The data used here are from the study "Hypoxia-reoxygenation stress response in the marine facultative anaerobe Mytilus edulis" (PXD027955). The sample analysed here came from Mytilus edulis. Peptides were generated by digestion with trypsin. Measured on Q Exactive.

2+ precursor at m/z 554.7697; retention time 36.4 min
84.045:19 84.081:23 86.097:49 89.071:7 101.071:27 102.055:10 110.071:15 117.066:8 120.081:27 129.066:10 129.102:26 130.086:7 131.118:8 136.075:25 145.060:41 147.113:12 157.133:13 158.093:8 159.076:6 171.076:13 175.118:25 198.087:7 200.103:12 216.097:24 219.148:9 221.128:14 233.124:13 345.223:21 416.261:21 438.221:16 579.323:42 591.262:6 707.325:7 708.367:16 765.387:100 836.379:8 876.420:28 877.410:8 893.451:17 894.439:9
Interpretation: SGAQGEYAGLR - very high, 99%
Formula: C46H73N15O17
Matched intensity: 69%
Backbone bonds with an ion: 8 of 10
Precursor neutral mass: 1107.525 Da
Termini: one end was not made by the enzyme
Peak assignments:
84.045,imm E-H2O
86.097,imm L/I
101.071,imm Q
102.055,imm E
117.066,a2
129.066,internal-GA
136.075,imm Y
145.060,b2
158.093,y1-NH3
175.118,y1
198.087,b3-H2O
200.103,internal-AQ
216.097,b3
345.223,y3
416.261,y4
438.221,y8-H2O++
579.323,y5
708.367,y6
765.387,y7
876.420,y8-NH3
893.451,y8